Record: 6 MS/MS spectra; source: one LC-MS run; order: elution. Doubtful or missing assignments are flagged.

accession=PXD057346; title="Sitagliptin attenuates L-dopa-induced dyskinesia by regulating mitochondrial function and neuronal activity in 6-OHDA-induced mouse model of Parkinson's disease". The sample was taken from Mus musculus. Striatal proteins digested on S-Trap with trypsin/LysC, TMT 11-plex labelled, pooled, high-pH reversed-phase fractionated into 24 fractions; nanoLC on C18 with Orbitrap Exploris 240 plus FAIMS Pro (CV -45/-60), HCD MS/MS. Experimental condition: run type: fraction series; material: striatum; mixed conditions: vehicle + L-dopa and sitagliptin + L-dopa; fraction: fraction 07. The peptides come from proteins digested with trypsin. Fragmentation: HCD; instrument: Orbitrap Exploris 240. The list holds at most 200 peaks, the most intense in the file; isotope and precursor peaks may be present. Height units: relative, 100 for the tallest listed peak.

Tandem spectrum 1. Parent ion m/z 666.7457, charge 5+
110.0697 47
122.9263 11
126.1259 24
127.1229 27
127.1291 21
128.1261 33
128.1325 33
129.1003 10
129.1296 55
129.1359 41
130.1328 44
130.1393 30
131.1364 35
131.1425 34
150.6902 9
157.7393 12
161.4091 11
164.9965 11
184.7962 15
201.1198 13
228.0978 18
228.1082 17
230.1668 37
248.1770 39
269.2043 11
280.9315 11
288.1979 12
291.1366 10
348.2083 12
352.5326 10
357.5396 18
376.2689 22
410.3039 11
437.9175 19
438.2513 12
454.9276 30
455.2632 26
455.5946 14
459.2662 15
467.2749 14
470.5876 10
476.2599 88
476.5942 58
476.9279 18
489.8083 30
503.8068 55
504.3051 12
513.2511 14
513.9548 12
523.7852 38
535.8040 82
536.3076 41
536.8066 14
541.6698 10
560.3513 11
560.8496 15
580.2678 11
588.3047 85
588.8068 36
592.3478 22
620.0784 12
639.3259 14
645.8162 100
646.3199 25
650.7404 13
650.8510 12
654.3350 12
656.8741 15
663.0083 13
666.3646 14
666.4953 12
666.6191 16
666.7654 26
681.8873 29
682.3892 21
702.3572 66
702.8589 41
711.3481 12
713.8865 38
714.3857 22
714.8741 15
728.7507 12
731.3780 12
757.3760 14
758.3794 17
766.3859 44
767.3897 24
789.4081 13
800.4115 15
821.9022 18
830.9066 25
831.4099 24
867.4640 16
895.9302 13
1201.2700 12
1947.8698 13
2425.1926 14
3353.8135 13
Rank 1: [+229.1629]-K[+229.1629]M[+15.9949]QAHIQDLEEQLDEEEGARQK[+229.1629] selected as M+1
Reliability: probable
Lower-ranked matches: [+229.1629]-M[+15.9949]K[+229.1629]QAHIQDLEEQLDEEEGARQK[+229.1629] selected as M+1 - outside chance
Modified residues: a TMT 6/10/11-plex tag on the N-terminus, a TMT 6/10/11-plex tag on K1, oxidation on M2 and a TMT 6/10/11-plex tag on K22
Elemental formula: C132[13C]12H237N36[15N]3O48S
Cleavages seen: 14 of 21
Observed mass: 3328.692 Da (M+1 peak)
Fragment annotation for the first candidate: 645.8162 (y9++); 476.2599 (b8+++); 588.3047 (y8++); 535.8040 (b5++); 702.3572 (y10++); 476.5942 (b8+++ iso1); 129.1296 (tag reporter); 110.0697 (imm(H)); 130.1328 (tag reporter); 766.3859 (y11++); 702.8589 (y10++ iso1); 129.1359 (tag reporter); 536.3076 (b5++ iso1); 713.8865 (b8++); 523.7852 (y7++); 230.1668 (tag ion); 588.8068 (y8++ iso1); 131.1364 (tag reporter); 131.1425 (tag reporter); 128.1325 (tag reporter); 128.1261 (tag reporter); 130.1393 (tag reporter); 127.1229 (tag reporter); 830.9066 (y12++); 646.3199 (y9++ iso1); 831.4099 (y12++ iso1); 126.1259 (tag reporter); 714.3857 (b8++ iso1); 376.2689 (y1); 592.3478 (b6++); 127.1291 (tag reporter); 437.9175 (b7+++); 821.9022 (y12-H2O++); 476.9279 (b8+++ iso2); 357.5396 (b5+++); 459.2662 (y6++); 467.2749 (b4++); 757.3760 (y11-H2O++); 536.8066 (b5++ iso2); 438.2513 (b7+++ iso1); 513.9548 (b9+++)

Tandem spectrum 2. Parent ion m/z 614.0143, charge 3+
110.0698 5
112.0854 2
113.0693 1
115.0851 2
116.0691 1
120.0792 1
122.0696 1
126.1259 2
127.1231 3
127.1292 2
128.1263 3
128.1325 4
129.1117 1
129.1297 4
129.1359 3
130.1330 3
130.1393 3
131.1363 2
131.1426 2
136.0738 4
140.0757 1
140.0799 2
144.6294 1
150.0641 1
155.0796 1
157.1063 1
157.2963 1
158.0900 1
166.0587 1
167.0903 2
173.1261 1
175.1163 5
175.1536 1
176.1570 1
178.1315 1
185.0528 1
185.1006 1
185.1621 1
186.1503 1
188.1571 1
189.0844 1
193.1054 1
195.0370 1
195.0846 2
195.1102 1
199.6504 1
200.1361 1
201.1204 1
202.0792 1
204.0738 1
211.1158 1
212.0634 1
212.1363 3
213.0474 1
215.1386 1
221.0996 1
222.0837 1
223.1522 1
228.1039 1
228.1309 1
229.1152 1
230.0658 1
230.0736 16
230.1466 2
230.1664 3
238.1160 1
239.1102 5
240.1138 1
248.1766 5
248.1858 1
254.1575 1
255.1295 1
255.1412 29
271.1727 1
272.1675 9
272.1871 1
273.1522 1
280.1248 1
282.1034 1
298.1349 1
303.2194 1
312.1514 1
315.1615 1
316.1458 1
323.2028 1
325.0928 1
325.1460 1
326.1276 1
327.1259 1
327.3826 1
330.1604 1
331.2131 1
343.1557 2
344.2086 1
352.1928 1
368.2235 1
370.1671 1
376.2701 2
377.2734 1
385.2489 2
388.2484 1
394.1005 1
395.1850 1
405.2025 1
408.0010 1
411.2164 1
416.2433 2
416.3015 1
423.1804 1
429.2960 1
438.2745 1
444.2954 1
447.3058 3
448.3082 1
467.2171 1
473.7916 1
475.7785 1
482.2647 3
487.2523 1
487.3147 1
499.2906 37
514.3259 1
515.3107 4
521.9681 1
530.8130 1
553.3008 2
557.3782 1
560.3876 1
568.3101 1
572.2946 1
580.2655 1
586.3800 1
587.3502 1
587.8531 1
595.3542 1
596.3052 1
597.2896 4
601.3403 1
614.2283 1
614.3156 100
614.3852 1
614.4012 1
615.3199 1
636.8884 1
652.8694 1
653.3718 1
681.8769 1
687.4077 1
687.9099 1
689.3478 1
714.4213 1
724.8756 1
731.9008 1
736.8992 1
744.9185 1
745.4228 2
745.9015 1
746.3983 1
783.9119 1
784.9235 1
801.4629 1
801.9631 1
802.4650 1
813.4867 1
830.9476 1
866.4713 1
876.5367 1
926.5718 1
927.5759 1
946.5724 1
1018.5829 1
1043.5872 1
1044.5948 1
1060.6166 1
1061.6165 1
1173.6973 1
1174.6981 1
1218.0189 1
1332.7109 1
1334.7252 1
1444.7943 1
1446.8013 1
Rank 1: THIDTVINALK[+229.1629]TER
Reliability: probable
Modified residues: a TMT 6/10/11-plex tag on K11
Elemental formula: C77[13C]4H139N22[15N]O25
Cleavages seen: 10 of 13
Observed mass: 1839.021 Da
Fragment annotation: 110.0698 (imm(H)); 239.1102 (b2); 175.1163 (y1); 129.1297 (tag reporter); 128.1325 (tag reporter); 230.1664 (tag ion); 128.1263 (tag reporter); 130.1393 (tag reporter); 130.1330 (tag reporter); 129.1359 (tag reporter); 127.1231 (tag reporter); 131.1426 (tag reporter); 745.4228 (y4-NH3); 126.1259 (tag reporter); 131.1363 (tag reporter); 127.1292 (tag reporter); 112.0854 (imm(R-NH3)); 158.0900 (y1-NH3); 744.9185 (y11++); 801.9631 (y12++ iso1); 1060.6166 (y7); 1173.6973 (y8); 801.4629 (y12++); 687.4077 (y10++); 687.9099 (y10++ iso1); 211.1158 (a2); 1174.6981 (y8 iso1); 157.1063 (y1-H2O); 240.1138 (b2 iso1); 1061.6165 (y7 iso1); 1043.5872 (y7-NH3); 946.5724 (y6); 221.0996 (b2-H2O); 587.8531 (y8++ iso1); 352.1928 (b3); 802.4650 (y12++ iso2); 587.3502 (y8++); 530.8130 (y7++); 129.1117 (imm(R)); 636.8884 (y9++); 473.7916 (y6++); 1044.5948 (y7-NH3 iso1); 467.2171 (b4); 438.2745 (y5++); 405.2025 (y3)

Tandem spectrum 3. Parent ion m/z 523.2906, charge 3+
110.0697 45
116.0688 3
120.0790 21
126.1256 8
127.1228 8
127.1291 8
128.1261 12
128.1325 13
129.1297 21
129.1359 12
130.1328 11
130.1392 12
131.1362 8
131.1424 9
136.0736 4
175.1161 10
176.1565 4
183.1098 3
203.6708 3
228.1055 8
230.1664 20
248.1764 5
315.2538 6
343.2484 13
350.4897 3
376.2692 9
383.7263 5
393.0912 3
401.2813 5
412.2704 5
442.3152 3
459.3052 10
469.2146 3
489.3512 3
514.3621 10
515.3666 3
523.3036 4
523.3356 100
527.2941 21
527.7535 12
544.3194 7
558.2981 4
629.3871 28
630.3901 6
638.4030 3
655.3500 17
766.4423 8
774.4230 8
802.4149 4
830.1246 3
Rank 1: [+229.1629]-LS[-18.0106]DQFHDILIR
Reliability: favoured
Lower-ranked matches: [+229.1629]-LSD[-18.0106]QFHDILIR - outside chance
Observed mass: 1566.850 Da
Fragment annotation for the first candidate: 110.0697 (imm(H)); 629.3871 (y5); 120.0790 (imm(F)); 527.2941 (b3); 129.1297 (tag reporter); 230.1664 (tag ion); 655.3500 (b4); 343.2484 (b1); 128.1325 (tag reporter); 129.1359 (tag reporter); 527.7535 (b7++); 128.1261 (tag reporter); 130.1392 (tag reporter); 130.1328 (tag reporter); 175.1161 (y1); 514.3621 (y4); 131.1424 (tag reporter); 127.1291 (tag reporter); 127.1228 (tag reporter); 766.4423 (y6); 126.1256 (tag reporter); 131.1362 (tag reporter); 774.4230 (a5); 630.3901 (y5 iso1); 315.2538 (a1); 412.2704 (b2); 383.7263 (y6++); 401.2813 (y3); 802.4149 (b5); 515.3666 (y4 iso1)

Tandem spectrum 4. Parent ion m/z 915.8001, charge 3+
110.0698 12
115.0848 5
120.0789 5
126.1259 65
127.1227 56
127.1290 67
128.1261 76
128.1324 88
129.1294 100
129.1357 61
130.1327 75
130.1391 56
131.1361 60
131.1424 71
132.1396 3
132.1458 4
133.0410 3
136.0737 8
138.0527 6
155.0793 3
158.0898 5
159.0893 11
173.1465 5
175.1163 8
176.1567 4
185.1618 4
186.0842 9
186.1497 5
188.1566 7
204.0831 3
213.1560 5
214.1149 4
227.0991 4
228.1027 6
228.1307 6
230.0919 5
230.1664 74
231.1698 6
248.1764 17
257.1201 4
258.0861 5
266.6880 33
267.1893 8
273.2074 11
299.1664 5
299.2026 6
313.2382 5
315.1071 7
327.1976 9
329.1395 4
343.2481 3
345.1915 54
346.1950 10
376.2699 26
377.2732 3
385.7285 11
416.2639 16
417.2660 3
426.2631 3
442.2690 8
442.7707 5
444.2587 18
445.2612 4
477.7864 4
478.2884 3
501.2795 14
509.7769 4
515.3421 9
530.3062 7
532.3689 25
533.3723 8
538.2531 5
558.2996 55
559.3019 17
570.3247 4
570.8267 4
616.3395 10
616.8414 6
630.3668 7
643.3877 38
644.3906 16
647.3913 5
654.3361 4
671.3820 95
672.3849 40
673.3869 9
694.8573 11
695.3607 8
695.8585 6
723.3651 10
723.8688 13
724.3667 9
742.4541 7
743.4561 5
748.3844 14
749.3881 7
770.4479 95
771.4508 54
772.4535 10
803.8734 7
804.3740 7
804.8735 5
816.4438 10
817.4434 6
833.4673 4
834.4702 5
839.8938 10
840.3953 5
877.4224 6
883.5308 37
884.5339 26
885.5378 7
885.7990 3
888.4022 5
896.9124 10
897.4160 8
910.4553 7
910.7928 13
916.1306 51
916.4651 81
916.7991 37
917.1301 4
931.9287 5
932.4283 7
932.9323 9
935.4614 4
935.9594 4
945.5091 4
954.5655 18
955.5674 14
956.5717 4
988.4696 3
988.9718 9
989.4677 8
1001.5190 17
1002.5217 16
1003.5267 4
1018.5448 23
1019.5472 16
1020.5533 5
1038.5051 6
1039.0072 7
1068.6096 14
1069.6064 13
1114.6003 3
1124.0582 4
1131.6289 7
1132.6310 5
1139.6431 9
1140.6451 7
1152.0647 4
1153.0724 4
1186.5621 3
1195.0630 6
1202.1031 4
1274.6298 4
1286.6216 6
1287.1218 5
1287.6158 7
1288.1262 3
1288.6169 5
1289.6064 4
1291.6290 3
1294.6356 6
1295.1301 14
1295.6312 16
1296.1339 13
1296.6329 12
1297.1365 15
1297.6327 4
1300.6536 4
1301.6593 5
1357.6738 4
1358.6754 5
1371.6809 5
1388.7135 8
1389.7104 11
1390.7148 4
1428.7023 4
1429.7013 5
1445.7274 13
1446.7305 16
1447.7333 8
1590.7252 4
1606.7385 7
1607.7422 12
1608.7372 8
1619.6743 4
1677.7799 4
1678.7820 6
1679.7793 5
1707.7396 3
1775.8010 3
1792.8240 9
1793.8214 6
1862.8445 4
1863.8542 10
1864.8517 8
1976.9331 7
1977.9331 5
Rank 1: unknown
Observed mass: 2744.378 Da

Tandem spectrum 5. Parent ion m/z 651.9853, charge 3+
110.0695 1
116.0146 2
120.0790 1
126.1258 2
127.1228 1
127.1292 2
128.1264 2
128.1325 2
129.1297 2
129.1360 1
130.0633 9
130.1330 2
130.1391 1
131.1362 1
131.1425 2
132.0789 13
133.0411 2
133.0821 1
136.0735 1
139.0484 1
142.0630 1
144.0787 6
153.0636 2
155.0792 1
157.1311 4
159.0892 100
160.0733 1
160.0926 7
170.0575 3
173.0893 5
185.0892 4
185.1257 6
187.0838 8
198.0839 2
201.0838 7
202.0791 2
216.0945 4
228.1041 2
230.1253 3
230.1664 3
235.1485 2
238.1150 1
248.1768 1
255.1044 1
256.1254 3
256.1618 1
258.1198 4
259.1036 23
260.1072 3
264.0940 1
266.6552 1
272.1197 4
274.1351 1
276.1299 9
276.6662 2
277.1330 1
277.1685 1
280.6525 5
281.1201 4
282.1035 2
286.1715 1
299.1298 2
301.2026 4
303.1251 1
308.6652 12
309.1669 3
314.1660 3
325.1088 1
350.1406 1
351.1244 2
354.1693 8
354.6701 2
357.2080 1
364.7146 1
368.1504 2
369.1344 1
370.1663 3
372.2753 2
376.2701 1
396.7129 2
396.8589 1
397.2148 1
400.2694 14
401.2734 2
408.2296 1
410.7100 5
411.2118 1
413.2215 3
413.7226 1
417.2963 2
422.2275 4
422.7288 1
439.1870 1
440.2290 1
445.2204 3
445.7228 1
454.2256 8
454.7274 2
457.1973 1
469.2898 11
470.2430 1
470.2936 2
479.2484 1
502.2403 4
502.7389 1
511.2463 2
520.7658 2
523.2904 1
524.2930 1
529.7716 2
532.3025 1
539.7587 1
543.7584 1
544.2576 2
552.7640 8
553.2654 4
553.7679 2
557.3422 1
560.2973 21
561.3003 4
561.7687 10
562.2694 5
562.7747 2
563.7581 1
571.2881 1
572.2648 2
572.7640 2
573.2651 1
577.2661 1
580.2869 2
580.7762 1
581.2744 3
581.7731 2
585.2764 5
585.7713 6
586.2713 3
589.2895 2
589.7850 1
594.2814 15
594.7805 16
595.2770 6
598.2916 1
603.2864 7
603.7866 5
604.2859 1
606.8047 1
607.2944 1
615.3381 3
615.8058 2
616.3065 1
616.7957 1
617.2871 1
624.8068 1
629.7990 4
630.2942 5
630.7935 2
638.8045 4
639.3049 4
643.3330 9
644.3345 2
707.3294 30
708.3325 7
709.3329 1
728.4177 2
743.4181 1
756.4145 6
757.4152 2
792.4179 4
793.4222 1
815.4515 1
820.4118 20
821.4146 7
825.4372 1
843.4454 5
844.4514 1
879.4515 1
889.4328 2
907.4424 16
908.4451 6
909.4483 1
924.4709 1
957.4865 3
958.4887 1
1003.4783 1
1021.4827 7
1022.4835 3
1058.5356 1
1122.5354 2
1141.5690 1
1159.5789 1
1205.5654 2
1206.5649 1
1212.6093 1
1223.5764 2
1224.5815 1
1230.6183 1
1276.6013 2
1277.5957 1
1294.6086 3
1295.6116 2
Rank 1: [+229.1629]-AVC[+57.0215]M[+15.9949]LSNTTAIAEAWA
Reliability: secure
Modified residues: a TMT 6/10/11-plex tag on the N-terminus, carbamidomethylation on C3 and oxidation on M4
Elemental formula: C81[13C]4H137N20[15N]O27S2
Cleavages seen: 11 of 15
Observed mass: 1952.934 Da
Fragment annotation: 159.0892 (imm(W)); 707.3294 (b4); 560.2973 (b3); 820.4118 (b5); 907.4424 (b6); 400.2694 (b2); 643.3330 (b4-CH4SO); 276.1299 (y2); 201.0838 (int AE); 160.0926 (imm(W) iso1); 708.3325 (b4 iso1); 821.4146 (b5 iso1); 1021.4827 (b7); 756.4145 (b5-CH4SO); 185.1257 (int AI); 908.4451 (b6 iso1); 173.0893 (int TA); 843.4454 (b6-CH4SO); 561.3003 (b3 iso1); 258.1198 (y2-H2O); 792.4179 (a5); 157.1311 (int AI-CO); 216.0945 (int NT); 272.1197 (int AEA); 301.2026 (b1); 1294.6086 (b10); 957.4865 (b7-CH4SO); 1022.4835 (b7 iso1); 230.1664 (tag ion); 314.1660 (int IAE); 256.1254 (int TTA-H2O); 133.0411 (imm(C(cam))); 129.1297 (tag reporter); 401.2734 (b2 iso1); 1295.6116 (b10 iso1); 127.1292 (tag reporter); 128.1325 (tag reporter); 1205.5654 (b9-H2O); 757.4152 (b5-CH4SO iso1); 202.0791 (int SN); 889.4328 (b6-H2O); 131.1425 (tag reporter); 198.0839 (int NT-H2O); 1276.6013 (b10-H2O); 126.1258 (tag reporter); 128.1264 (tag reporter); 644.3345 (b4-CH4SO iso1); 130.1330 (tag reporter); 1122.5354 (b8); 372.2753 (a2); 1223.5764 (b9); 844.4514 (b6-CH4SO iso1); 286.1715 (int TAI); 357.2080 (int TAIA); 303.1251 (int SNT); 131.1362 (tag reporter); 1230.6183 (b10-CH4SO); 127.1228 (tag reporter); 709.3329 (b4 iso2); 1277.5957 (b10-H2O iso1); 532.3025 (a3); 155.0792 (int TA-H2O); 1003.4783 (b7-H2O); 793.4222 (a5 iso1); 129.1360 (tag reporter); 1058.5356 (b8-CH4SO); 256.1618 (int AIA); 1224.5815 (b9 iso1); 130.1391 (tag reporter); 879.4515 (a6); 958.4887 (b7-CH4SO iso1); 1206.5649 (b9-H2O iso1); 909.4483 (b6 iso2); 277.1330 (y2 iso1); 274.1351 (int TTA); 1159.5789 (b9-CH4SO)

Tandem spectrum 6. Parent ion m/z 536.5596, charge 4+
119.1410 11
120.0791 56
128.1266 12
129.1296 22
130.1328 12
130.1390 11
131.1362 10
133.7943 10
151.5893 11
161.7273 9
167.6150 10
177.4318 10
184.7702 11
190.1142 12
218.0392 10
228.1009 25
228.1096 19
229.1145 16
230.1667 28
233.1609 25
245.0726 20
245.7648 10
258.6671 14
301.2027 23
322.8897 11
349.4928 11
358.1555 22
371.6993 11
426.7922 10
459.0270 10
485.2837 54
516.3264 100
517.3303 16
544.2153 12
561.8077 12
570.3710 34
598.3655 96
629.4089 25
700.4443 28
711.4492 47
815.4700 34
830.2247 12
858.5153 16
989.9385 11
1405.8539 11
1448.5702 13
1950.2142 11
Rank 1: [+229.1629]-APSIIFIDELDAIGT[-18.0106]K[+229.1629]
Reliability: probable
Modified residues: a TMT 6/10/11-plex tag on the N-terminus, dehydration on T15 and a TMT 6/10/11-plex tag on K16
Elemental formula: C94[13C]8H165N19[15N]2O28
Cleavages seen: 9 of 15
Observed mass: 2142.209 Da
Fragment annotation: 516.3264 (y3); 598.3655 (b4); 120.0791 (imm(F)); 485.2837 (b3); 711.4492 (b5); 570.3710 (a4); 815.4700 (y6); 230.1667 (tag ion); 700.4443 (y5); 629.4089 (y4); 301.2027 (b1); 358.1555 (int IDE); 129.1296 (tag reporter); 245.0726 (int DE); 517.3303 (y3 iso1); 229.1145 (int ID); 858.5153 (b6); 258.6671 (y3++); 130.1328 (tag reporter); 128.1266 (tag reporter); 130.1390 (tag reporter); 131.1362 (tag reporter)